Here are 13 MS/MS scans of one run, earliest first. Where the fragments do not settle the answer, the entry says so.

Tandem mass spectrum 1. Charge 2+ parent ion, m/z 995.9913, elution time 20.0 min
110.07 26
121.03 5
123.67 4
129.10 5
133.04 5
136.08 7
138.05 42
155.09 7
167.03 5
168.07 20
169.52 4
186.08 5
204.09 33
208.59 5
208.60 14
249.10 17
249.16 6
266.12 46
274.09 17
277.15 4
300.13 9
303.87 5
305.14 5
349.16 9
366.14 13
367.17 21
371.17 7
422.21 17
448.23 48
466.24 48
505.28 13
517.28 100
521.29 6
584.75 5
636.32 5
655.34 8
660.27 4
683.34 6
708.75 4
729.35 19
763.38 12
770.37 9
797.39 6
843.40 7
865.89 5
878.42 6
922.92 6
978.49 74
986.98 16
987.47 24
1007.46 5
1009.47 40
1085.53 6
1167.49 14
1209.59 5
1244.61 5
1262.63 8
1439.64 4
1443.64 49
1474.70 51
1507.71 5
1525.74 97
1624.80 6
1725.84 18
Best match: HQTVPQNTGGKNPDPW(ox)AK, 0.35
Fragment ions:
110.07 26 immonium H
121.03 5 ?
123.67 4 ?
129.10 5 y1-H2O
133.04 5 ?
136.08 7 ?
138.05 42 ?
155.09 7 ?
167.03 5 ?
168.07 20 ?
169.52 4 ?
186.08 5 ?
204.09 33 ?
208.59 5 ?
208.60 14 ?
249.10 17 b2-NH3
249.16 6 ?
266.12 46 b2
274.09 17 ?
277.15 4 ?
300.13 9 internal-PW(ox)
303.87 5 ?
305.14 5 ?
349.16 9 b3-H2O
366.14 13 ?
367.17 21 b3
371.17 7 internal-PW(ox)A
422.21 17 ?
448.23 48 b4-H2O
466.24 48 b4
505.28 13 ?
517.28 100 y4
521.29 6 ?
584.75 5 ?
636.32 5 ?
655.34 8 ?
660.27 4 ?
683.34 6 ?
708.75 4 ?
729.35 19 y6
763.38 12 y14++
770.37 9 ?
797.39 6 ?
843.40 7 y7
865.89 5 ?
878.42 6 ?
922.92 6 ?
978.49 74 ?
986.98 16 p-H2O++
987.47 24 p-NH3++
1007.46 5 ?
1009.47 40 ?
1085.53 6 y10
1167.49 14 ?
1209.59 5 ?
1244.61 5 b12-H2O
1262.63 8 b12
1439.64 4 ?
1443.64 49 ?
1474.70 51 b14
1507.71 5 y14-H2O
1525.74 97 y14
1624.80 6 y15
1725.84 18 y16

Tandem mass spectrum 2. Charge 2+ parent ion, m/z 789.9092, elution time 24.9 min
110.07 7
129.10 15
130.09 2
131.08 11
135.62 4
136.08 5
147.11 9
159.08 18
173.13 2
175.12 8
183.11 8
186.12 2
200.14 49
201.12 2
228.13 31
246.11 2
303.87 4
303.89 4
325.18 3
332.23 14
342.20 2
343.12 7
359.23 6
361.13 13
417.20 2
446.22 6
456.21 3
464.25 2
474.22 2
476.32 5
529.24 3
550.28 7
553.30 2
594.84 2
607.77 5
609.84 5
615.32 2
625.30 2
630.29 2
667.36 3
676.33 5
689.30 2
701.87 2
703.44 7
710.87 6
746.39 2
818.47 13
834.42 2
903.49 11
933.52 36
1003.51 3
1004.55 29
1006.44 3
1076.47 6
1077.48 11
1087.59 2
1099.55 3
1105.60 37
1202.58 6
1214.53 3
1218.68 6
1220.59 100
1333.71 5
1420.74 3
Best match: none found

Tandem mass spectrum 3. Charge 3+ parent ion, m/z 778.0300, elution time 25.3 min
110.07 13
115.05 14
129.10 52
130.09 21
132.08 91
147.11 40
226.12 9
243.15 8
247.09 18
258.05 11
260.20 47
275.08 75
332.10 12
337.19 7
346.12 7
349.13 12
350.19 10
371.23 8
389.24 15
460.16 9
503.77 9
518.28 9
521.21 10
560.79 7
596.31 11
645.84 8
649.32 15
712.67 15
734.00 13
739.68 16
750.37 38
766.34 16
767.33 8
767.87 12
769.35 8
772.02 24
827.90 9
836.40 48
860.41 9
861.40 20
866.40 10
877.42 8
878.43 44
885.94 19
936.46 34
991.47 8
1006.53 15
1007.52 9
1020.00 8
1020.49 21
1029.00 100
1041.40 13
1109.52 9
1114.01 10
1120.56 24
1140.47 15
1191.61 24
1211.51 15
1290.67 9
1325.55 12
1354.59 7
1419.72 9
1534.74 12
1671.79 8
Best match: NC(cam)GQTVHDEVANKQTMEELK as its M+1 isotope, 0.99
Mods: carbamidomethylation on C2 | Bonds covered: 19 of 19
Fragment ions:
110.07 13 immonium H
115.05 14 ?
129.10 52 y1-H2O
130.09 21 y1-NH3
132.08 91 ?
147.11 40 y1
226.12 9 ?
243.15 8 internal-NK
247.09 18 a2
258.05 11 b2-NH3
260.20 47 y2
275.08 75 b2
332.10 12 b3
337.19 7 ?
346.12 7 internal-C(cam)GQ
349.13 12 ?
350.19 10 ?
371.23 8 y3-H2O
389.24 15 y3
460.16 9 b4
503.77 9 y8++
518.28 9 y4
521.21 10 b9++
560.79 7 y9++
596.31 11 y10++
645.84 8 y11++
649.32 15 y5
712.67 15 ?
734.00 13 ?
739.68 16 y19+++
750.37 38 y6
766.34 16 ?
767.33 8 ?
767.87 12 y13++
769.35 8 ?
772.02 24 p-NH3+++
827.90 9 y14-NH3++
836.40 48 y14++
860.41 9 y7-H2O
861.40 20 y7-NH3
866.40 10 ?
877.42 8 y15-NH3++
878.43 44 y7
885.94 19 y15++
936.46 34 y16++
991.47 8 y17-H2O++
1006.53 15 y8
1007.52 9 ?
1020.00 8 y18-H2O++
1020.49 21 y18-NH3++
1029.00 100 y18++
1041.40 13 b9
1109.52 9 ?
1114.01 10 ?
1120.56 24 y9
1140.47 15 b10
1191.61 24 y10
1211.51 15 b11
1290.67 9 y11
1325.55 12 b12
1354.59 7 ?
1419.72 9 y12
1534.74 12 y13
1671.79 8 y14

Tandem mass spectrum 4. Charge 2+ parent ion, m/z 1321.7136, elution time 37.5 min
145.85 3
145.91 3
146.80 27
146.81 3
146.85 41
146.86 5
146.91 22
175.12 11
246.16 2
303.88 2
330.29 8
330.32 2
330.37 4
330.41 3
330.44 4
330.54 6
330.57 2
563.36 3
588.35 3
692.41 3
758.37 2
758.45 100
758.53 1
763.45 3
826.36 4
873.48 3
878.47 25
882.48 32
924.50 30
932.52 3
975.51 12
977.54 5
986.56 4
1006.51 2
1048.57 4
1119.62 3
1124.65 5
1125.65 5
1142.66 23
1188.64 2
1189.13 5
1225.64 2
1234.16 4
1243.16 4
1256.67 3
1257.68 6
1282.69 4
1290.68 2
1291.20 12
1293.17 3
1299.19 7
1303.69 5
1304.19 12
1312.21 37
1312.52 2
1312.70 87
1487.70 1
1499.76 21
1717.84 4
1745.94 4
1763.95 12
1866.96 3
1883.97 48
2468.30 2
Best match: KHALLEADVAAHQDRIDGITIQAR as its M+1 isotope, 0.99
Mods: none | Bonds covered: 17 of 23
Fragment ions:
145.85 3 ?
145.91 3 ?
146.80 27 ?
146.81 3 ?
146.85 41 ?
146.86 5 ?
146.91 22 ?
175.12 11 y1
246.16 2 y2
303.88 2 ?
330.29 8 ?
330.32 2 ?
330.37 4 ?
330.41 3 ?
330.44 4 ?
330.54 6 ?
330.57 2 ?
563.36 3 b5
588.35 3 y5
692.41 3 b6
758.37 2 ?
758.45 100 y7
758.53 1 ?
763.45 3 b7
826.36 4 ?
873.48 3 y8
878.47 25 b8
882.48 32 y16++
924.50 30 ?
932.52 3 ?
975.51 12 y18++
977.54 5 b9
986.56 4 y9
1006.51 2 ?
1048.57 4 b10
1119.62 3 b11
1124.65 5 y10-H2O
1125.65 5 y10-H2O iso1
1142.66 23 y10
1188.64 2 y22++
1189.13 5 y22++ iso1
1225.64 2 b23-NH3++
1234.16 4 b23++
1243.16 4 ?
1256.67 3 b12
1257.68 6 y11
1282.69 4 ?
1290.68 2 ?
1291.20 12 ?
1293.17 3 ?
1299.19 7 ?
1303.69 5 ?
1304.19 12 ?
1312.21 37 p-H2O++
1312.52 2 ?
1312.70 87 p-NH3++
1487.70 1 ?
1499.76 21 b14
1717.84 4 ?
1745.94 4 y16-H2O
1763.95 12 y16
1866.96 3 b17-NH3
1883.97 48 b17
2468.30 2 ?

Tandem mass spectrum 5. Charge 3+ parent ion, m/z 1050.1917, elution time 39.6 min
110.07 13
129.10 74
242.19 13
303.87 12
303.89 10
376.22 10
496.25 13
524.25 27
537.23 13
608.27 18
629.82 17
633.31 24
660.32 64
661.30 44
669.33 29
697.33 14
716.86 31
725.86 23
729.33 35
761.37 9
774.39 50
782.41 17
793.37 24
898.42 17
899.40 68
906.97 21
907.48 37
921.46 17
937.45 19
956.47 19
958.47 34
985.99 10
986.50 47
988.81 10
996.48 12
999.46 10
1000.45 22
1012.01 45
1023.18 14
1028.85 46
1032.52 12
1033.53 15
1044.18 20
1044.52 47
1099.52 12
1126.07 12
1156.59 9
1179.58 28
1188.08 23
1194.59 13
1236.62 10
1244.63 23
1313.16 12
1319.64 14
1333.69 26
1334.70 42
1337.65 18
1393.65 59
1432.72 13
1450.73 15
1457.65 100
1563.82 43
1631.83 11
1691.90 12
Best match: ALSDHHIYLEGTLLKPNM(ox)VTPGHAC(cam)TQ(deam)K, 0.90; alternatively ALSDHHIYLEGTLLKP(ox)NMVTPGHAC(cam)TQ(deam)K, 0.05
Too few site-determining ions to place the modification firmly.
Mods: oxidation on M18, carbamidomethylation on C25 and deamidation on Q27 | Mass error: +1.6 ppm | Bonds covered: 15 of 27
Fragment ions (first sequence):
110.07 13 immonium H
129.10 74 y1-H2O
242.19 13 internal-LK
303.87 12 ?
303.89 10 ?
376.22 10 ?
496.25 13 a5
524.25 27 b5
537.23 13 y4
608.27 18 y5
629.82 17 ?
633.31 24 a6
660.32 64 b12-H2O++
661.30 44 b6
669.33 29 b12++
697.33 14 y13-CH4SO++
716.86 31 b13-H2O++
725.86 23 b13++
729.33 35 y13++
761.37 9 ?
774.39 50 b7
782.41 17 b14++
793.37 24 y14++
898.42 17 ?
899.40 68 y8
906.97 21 ?
907.48 37 ?
921.46 17 ?
937.45 19 b8
956.47 19 ?
958.47 34 ?
985.99 10 ?
986.50 47 ?
988.81 10 y26+++
996.48 12 ?
999.46 10 ?
1000.45 22 y9
1012.01 45 ?
1023.18 14 ?
1028.85 46 p-CH4SO+++
1032.52 12 b9-H2O
1033.53 15 b9-H2O iso1
1044.18 20 p-H2O+++
1044.52 47 p-NH3+++
1099.52 12 y10
1126.07 12 ?
1156.59 9 ?
1179.58 28 b10
1188.08 23 y21++
1194.59 13 ?
1236.62 10 ?
1244.63 23 y22++
1313.16 12 y23++
1319.64 14 b12-H2O
1333.69 26 ?
1334.70 42 ?
1337.65 18 b12
1393.65 59 y13-CH4SO
1432.72 13 b13-H2O
1450.73 15 b13
1457.65 100 y13
1563.82 43 b14
1631.83 11 ?
1691.90 12 b15

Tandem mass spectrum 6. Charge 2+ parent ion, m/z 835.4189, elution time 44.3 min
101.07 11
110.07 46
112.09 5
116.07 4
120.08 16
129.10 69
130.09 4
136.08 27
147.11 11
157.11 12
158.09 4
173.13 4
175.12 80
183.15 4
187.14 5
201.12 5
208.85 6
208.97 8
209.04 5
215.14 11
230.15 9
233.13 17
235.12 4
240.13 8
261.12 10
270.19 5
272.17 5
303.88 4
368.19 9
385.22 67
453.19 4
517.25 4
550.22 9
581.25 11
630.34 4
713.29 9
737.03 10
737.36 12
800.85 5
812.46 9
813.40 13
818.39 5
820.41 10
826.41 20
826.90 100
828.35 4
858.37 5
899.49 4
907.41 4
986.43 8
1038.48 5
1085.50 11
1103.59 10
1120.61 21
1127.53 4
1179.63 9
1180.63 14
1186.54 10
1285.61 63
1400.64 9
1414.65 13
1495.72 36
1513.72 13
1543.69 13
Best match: RLDVTVQSFGW(kyn)SDR, 0.85
Mods: oxidation to kynurenine on W11 | Mass error: +0.8 ppm | Bonds covered: 10 of 13
Fragment ions:
101.07 11 immonium Q
110.07 46 ?
112.09 5 immonium R-NH3
116.07 4 ?
120.08 16 immonium F
129.10 69 ?
130.09 4 ?
136.08 27 ?
147.11 11 ?
157.11 12 y1-H2O
158.09 4 y1-NH3
173.13 4 internal-VT-CO
175.12 80 y1
183.15 4 ?
187.14 5 ?
201.12 5 internal-VT
208.85 6 ?
208.97 8 ?
209.04 5 ?
215.14 11 ?
230.15 9 ?
233.13 17 ?
235.12 4 ?
240.13 8 ?
261.12 10 ?
270.19 5 b2
272.17 5 ?
303.88 4 ?
368.19 9 b3-NH3
385.22 67 b3
453.19 4 ?
517.25 4 ?
550.22 9 y4-NH3
581.25 11 ?
630.34 4 ?
713.29 9 ?
737.03 10 ?
737.36 12 ?
800.85 5 ?
812.46 9 b7
813.40 13 ?
818.39 5 ?
820.41 10 ?
826.41 20 p-H2O++
826.90 100 p-NH3++
828.35 4 ?
858.37 5 y7
899.49 4 b8
907.41 4 ?
986.43 8 y8
1038.48 5 ?
1085.50 11 y9
1103.59 10 b10
1120.61 21 ?
1127.53 4 ?
1179.63 9 ?
1180.63 14 ?
1186.54 10 y10
1285.61 63 y11
1400.64 9 y12
1414.65 13 ?
1495.72 36 b13
1513.72 13 y13
1543.69 13 ?

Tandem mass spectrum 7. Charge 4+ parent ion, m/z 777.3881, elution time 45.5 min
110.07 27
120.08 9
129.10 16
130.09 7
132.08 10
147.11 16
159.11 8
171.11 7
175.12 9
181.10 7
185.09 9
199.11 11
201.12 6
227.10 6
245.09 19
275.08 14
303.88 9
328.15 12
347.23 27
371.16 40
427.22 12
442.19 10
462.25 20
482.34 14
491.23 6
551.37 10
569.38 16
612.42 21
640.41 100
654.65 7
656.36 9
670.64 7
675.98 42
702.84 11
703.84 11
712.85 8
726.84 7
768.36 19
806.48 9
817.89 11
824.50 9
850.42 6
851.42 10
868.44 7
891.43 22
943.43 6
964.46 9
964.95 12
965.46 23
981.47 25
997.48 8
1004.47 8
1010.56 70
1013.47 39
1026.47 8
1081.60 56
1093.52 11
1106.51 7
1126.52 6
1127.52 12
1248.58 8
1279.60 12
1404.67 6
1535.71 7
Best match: RVIISAPSADAPM(ox)FVMGVNHEKYDN(deam)SLK, 0.95
Mods: oxidation on M13 and deamidation on N25 | Mass error: -1.0 ppm | Bonds covered: 18 of 27
Fragment ions:
110.07 27 immonium H
120.08 9 b2-NH3++
129.10 16 y1-H2O
130.09 7 y1-NH3
132.08 10 ?
147.11 16 y1
159.11 8 ?
171.11 7 ?
175.12 9 ?
181.10 7 ?
185.09 9 internal-PS
199.11 11 ?
201.12 6 internal-IS
227.10 6 ?
245.09 19 internal-PM(ox)
275.08 14 ?
303.88 9 ?
328.15 12 ?
347.23 27 y3
371.16 40 internal-PSAD
427.22 12 ?
442.19 10 internal-PSADA
462.25 20 y4
482.34 14 b4
491.23 6 internal-PM(ox)FV
551.37 10 b5-H2O
569.38 16 b5
612.42 21 a6
640.41 100 b6
654.65 7 ?
656.36 9 ?
670.64 7 ?
675.98 42 y17+++
702.84 11 y12++
703.84 11 ?
712.85 8 ?
726.84 7 ?
768.36 19 y13++
806.48 9 b8-H2O
817.89 11 y14++
824.50 9 b8
850.42 6 y7-H2O
851.42 10 ?
868.44 7 y7
891.43 22 y15++
943.43 6 ?
964.46 9 ?
964.95 12 y16++
965.46 23 ?
981.47 25 y17-CH4SO++
997.48 8 y8
1004.47 8 y17-H2O++
1010.56 70 b10
1013.47 39 y17++
1026.47 8 ?
1081.60 56 b11
1093.52 11 ?
1106.51 7 y19++
1126.52 6 ?
1127.52 12 ?
1248.58 8 y10
1279.60 12 ?
1404.67 6 y12
1535.71 7 y13

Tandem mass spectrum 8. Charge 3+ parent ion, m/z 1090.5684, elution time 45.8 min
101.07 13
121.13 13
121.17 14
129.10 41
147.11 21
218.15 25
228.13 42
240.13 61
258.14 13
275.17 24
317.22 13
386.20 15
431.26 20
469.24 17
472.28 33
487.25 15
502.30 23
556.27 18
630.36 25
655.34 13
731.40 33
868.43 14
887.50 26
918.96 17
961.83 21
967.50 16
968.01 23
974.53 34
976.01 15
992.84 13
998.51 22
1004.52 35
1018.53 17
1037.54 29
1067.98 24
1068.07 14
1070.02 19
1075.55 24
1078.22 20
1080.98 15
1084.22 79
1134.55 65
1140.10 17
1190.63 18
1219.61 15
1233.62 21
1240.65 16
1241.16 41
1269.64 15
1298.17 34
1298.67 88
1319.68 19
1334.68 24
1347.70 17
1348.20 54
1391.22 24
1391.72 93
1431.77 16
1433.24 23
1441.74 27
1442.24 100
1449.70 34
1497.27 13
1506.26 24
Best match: GTVQTSVDTTKTVLTGTKDTVC(cam)SGVTGAANVAK as its M+2 isotope, 0.99
Mods: carbamidomethylation on C22 | Bonds covered: 23 of 32
Fragment ions:
101.07 13 immonium Q
121.13 13 ?
121.17 14 ?
129.10 41 y1-H2O
147.11 21 y1
218.15 25 y2
228.13 42 internal-VQ
240.13 61 b3-H2O
258.14 13 b3
275.17 24 ?
317.22 13 y3
386.20 15 b4
431.26 20 y4
469.24 17 b5-H2O
472.28 33 ?
487.25 15 b5
502.30 23 y5
556.27 18 b6-H2O
630.36 25 y7
655.34 13 b7-H2O
731.40 33 y8
868.43 14 y18++
887.50 26 y10
918.96 17 y19++
961.83 21 ?
967.50 16 b19++
968.01 23 b19++ iso1
974.53 34 y11
976.01 15 ?
992.84 13 ?
998.51 22 ?
1004.52 35 ?
1018.53 17 ?
1037.54 29 ?
1067.98 24 ?
1068.07 14 ?
1070.02 19 ?
1075.55 24 y22++
1078.22 20 ?
1080.98 15 ?
1084.22 79 p-NH3+++
1134.55 65 y12
1140.10 17 ?
1190.63 18 ?
1219.61 15 b12
1233.62 21 y13
1240.65 16 y25++
1241.16 41 y25++ iso1
1269.64 15 ?
1298.17 34 y26++
1298.67 88 y26++ iso1
1319.68 19 ?
1334.68 24 y14
1347.70 17 y27++
1348.20 54 y27++ iso1
1391.22 24 y28++
1391.72 93 y28++ iso1
1431.77 16 b14
1433.24 23 ?
1441.74 27 y29++
1442.24 100 y29++ iso1
1449.70 34 y15
1497.27 13 y30-NH3++
1506.26 24 ?

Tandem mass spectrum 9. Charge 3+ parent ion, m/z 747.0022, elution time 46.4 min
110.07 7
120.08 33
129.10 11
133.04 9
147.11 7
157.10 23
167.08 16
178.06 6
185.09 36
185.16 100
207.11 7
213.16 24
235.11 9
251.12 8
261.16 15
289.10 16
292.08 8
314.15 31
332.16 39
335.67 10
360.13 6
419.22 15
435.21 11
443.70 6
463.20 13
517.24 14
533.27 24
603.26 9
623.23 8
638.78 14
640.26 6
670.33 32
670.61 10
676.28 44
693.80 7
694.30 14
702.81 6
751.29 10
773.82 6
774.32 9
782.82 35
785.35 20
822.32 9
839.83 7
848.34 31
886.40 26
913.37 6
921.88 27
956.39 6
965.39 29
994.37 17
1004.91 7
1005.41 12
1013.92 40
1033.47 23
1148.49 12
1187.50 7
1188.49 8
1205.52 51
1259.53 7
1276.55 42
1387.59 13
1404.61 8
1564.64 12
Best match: VIPSFMC(cam)QAGDFTN(deam)HNGTGGK, 0.99
Mods: carbamidomethylation on C7 and deamidation on N14 | Mass error: +0.6 ppm | Bonds covered: 17 of 20
Fragment ions:
110.07 7 immonium H
120.08 33 immonium F
129.10 11 y1-H2O
133.04 9 immonium C(cam)
147.11 7 y1
157.10 23 internal-PS-CO
167.08 16 internal-PS-H2O
178.06 6 ?
185.09 36 internal-PS
185.16 100 a2
207.11 7 internal-SF-CO
213.16 24 b2
235.11 9 internal-SF
251.12 8 ?
261.16 15 y3
289.10 16 internal-C(cam)Q
292.08 8 internal-MC(cam)
314.15 31 internal-PSF-H2O
332.16 39 internal-PSF
335.67 10 y7++
360.13 6 internal-C(cam)QA
419.22 15 y5
435.21 11 ?
443.70 6 y9++
463.20 13 internal-PSFM
517.24 14 y10++
533.27 24 y6
603.26 9 y12++
623.23 8 internal-PSFMC(cam)
638.78 14 y13++
640.26 6 ?
670.33 32 y7
670.61 10 ?
676.28 44 y19+++
693.80 7 y14-H2O++
694.30 14 y14-NH3++
702.81 6 y14++
751.29 10 internal-PSFMC(cam)Q
773.82 6 y15-H2O++
774.32 9 y15-NH3++
782.82 35 y15++
785.35 20 y8
822.32 9 ?
839.83 7 y16-NH3++
848.34 31 y16++
886.40 26 y9
913.37 6 y17-NH3++
921.88 27 y17++
956.39 6 y18-H2O++
965.39 29 y18++
994.37 17 ?
1004.91 7 y19-H2O++
1005.41 12 y19-NH3++
1013.92 40 y19++
1033.47 23 y10
1148.49 12 y11
1187.50 7 y12-H2O
1188.49 8 y12-NH3
1205.52 51 y12
1259.53 7 y13-NH3
1276.55 42 y13
1387.59 13 y14-NH3
1404.61 8 y14
1564.64 12 y15

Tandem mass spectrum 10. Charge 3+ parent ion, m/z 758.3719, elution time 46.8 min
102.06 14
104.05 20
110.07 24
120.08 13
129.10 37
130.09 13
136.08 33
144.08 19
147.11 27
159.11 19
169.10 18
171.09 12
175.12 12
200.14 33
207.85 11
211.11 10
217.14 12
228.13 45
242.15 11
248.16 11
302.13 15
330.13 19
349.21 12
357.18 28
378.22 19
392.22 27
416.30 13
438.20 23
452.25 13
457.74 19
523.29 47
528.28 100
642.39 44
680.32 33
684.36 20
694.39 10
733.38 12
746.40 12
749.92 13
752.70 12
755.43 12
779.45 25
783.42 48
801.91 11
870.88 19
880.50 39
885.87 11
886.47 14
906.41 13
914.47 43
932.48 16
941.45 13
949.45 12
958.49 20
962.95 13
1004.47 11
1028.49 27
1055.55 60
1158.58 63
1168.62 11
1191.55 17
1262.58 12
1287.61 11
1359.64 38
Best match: HRGYLGVMPAYSAAEDALTTK with a sodium ion in place of a proton (+21.982 Da); the site is not settled, 0.90
Fragment ions:
102.06 14 ?
104.05 20 immonium M
110.07 24 immonium H
120.08 13 ?
129.10 37 y1-H2O
130.09 13 y1-NH3
136.08 33 immonium Y
144.08 19 ?
147.11 27 y1
159.11 19 ?
169.10 18 ?
171.09 12 ?
175.12 12 ?
200.14 33 ?
207.85 11 ?
211.11 10 ?
217.14 12 ?
228.13 45 ?
242.15 11 ?
248.16 11 y2
302.13 15 ?
330.13 19 ?
349.21 12 y3
357.18 28 ?
378.22 19 ?
392.22 27 b7++
416.30 13 ?
438.20 23 ?
452.25 13 ?
457.74 19 b8++
523.29 47 ?
528.28 100 ?
642.39 44 ?
680.32 33 y13++
684.36 20 b6
694.39 10 ?
733.38 12 ?
746.40 12 ?
749.92 13 ?
752.70 12 p-NH3+++
755.43 12 a7
779.45 25 ?
783.42 48 b7
801.91 11 ?
870.88 19 b16++
880.50 39 ?
885.87 11 ?
886.47 14 a8
906.41 13 b17++
914.47 43 b8
932.48 16 ?
941.45 13 y9
949.45 12 ?
958.49 20 ?
962.95 13 b18++
1004.47 11 b19-H2O++
1028.49 27 y10
1055.55 60 ?
1158.58 63 ?
1168.62 11 ?
1191.55 17 y11
1262.58 12 y12
1287.61 11 ?
1359.64 38 y13

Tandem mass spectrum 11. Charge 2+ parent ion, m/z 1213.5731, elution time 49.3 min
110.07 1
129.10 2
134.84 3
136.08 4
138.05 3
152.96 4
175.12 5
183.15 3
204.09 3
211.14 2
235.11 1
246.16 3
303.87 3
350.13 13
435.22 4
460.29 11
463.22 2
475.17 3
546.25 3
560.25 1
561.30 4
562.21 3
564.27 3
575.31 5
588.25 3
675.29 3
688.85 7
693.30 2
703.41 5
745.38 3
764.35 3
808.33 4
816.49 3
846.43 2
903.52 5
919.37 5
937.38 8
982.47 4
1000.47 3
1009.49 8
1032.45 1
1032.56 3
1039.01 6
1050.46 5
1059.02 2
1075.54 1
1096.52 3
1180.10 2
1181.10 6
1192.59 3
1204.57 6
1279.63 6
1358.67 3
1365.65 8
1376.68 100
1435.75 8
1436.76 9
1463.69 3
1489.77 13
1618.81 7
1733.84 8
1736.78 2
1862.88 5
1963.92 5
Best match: YADLTEDQ(deam)LPSC(cam)ESLKDTIAR, 0.99
Mods: deamidation on Q8 and carbamidomethylation on C12 | Mass error: -0.1 ppm | Bonds covered: 18 of 20
Fragment ions:
110.07 1 ?
129.10 2 ?
134.84 3 ?
136.08 4 immonium Y
138.05 3 ?
152.96 4 ?
175.12 5 y1
183.15 3 internal-LP-CO
204.09 3 ?
211.14 2 internal-LP
235.11 1 b2
246.16 3 y2
303.87 3 ?
350.13 13 b3
435.22 4 a4
460.29 11 y4
463.22 2 b4
475.17 3 internal-TEDQ(deam)
546.25 3 b5-H2O
560.25 1 ?
561.30 4 ?
562.21 3 ?
564.27 3 b5
575.31 5 y5
588.25 3 ?
675.29 3 b6-H2O
688.85 7 y12++
693.30 2 b6
703.41 5 y6
745.38 3 y13++
764.35 3 ?
808.33 4 b7
816.49 3 y7
846.43 2 ?
903.52 5 y8
919.37 5 b8-H2O
937.38 8 b8
982.47 4 y17++
1000.47 3 ?
1009.49 8 ?
1032.45 1 b9-H2O
1032.56 3 y9
1039.01 6 y18++
1050.46 5 b9
1059.02 2 ?
1075.54 1 ?
1096.52 3 y19++
1180.10 2 ?
1181.10 6 ?
1192.59 3 y10
1204.57 6 p-H2O++
1279.63 6 y11
1358.67 3 y12-H2O
1365.65 8 ?
1376.68 100 y12
1435.75 8 ?
1436.76 9 ?
1463.69 3 ?
1489.77 13 y13
1618.81 7 y14
1733.84 8 y15
1736.78 2 ?
1862.88 5 y16
1963.92 5 y17

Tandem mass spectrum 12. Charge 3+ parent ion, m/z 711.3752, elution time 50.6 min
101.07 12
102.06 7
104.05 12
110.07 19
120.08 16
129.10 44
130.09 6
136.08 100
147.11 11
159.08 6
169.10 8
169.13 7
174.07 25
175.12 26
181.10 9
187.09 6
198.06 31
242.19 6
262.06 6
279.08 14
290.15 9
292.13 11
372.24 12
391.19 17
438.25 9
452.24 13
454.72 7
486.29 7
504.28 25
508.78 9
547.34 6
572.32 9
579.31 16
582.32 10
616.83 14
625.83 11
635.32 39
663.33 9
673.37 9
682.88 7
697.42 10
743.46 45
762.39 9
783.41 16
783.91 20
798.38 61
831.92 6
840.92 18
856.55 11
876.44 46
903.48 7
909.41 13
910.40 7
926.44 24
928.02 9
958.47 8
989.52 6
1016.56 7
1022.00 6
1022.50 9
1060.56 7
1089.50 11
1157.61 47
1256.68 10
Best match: MM(ox)AN(deam)GILKVPAINVNDSVTK, 0.80; alternatively M(ox)MAN(deam)GILKVPAINVNDSVTK, 0.10
Too few site-determining ions to place the modification firmly.
Fragment ions (first sequence):
101.07 12 ?
102.06 7 ?
104.05 12 immonium M
110.07 19 ?
120.08 16 ?
129.10 44 y1-H2O
130.09 6 y1-NH3
136.08 100 ?
147.11 11 y1
159.08 6 ?
169.10 8 ?
169.13 7 ?
174.07 25 ?
175.12 26 ?
181.10 9 ?
187.09 6 ?
198.06 31 ?
242.19 6 ?
262.06 6 ?
279.08 14 b2
290.15 9 ?
292.13 11 ?
372.24 12 ?
391.19 17 ?
438.25 9 ?
452.24 13 ?
454.72 7 ?
486.29 7 ?
504.28 25 ?
508.78 9 ?
547.34 6 ?
572.32 9 ?
579.31 16 y11++
582.32 10 ?
616.83 14 ?
625.83 11 ?
635.32 39 ?
663.33 9 y6
673.37 9 ?
682.88 7 ?
697.42 10 ?
743.46 45 ?
762.39 9 y7
783.41 16 b15-H2O++
783.91 20 b15-NH3++
798.38 61 ?
831.92 6 ?
840.92 18 b16-H2O++
856.55 11 ?
876.44 46 b8
903.48 7 ?
909.41 13 ?
910.40 7 ?
926.44 24 ?
928.02 9 ?
958.47 8 b9-NH3
989.52 6 y9
1016.56 7 ?
1022.00 6 ?
1022.50 9 ?
1060.56 7 y10
1089.50 11 ?
1157.61 47 y11
1256.68 10 b12

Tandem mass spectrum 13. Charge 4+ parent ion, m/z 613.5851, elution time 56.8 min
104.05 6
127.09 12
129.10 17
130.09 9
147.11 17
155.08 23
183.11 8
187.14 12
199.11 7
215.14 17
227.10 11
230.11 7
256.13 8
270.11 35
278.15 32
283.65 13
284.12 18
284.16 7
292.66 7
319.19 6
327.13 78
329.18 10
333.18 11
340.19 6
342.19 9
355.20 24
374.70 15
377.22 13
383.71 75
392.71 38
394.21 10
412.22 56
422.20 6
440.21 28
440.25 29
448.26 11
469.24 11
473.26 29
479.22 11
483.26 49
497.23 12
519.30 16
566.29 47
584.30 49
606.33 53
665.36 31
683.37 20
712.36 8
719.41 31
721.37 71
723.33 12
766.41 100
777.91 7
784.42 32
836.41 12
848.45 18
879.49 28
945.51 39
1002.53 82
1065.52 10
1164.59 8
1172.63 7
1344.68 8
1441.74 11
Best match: no confident match

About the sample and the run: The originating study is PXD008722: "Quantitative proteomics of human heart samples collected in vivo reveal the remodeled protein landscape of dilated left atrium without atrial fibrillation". Sample from Homo sapiens. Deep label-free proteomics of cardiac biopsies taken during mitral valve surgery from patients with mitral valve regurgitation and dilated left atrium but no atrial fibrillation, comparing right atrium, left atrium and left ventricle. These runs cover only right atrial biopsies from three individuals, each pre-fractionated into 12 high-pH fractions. Experimental condition: material: right atrium biopsy; clinical group: mitral valve regurgitation; fraction: 4. The proteins underwent trypsin digestion. Peptides were fragmented with HCD and the spectra were recorded on Q Exactive.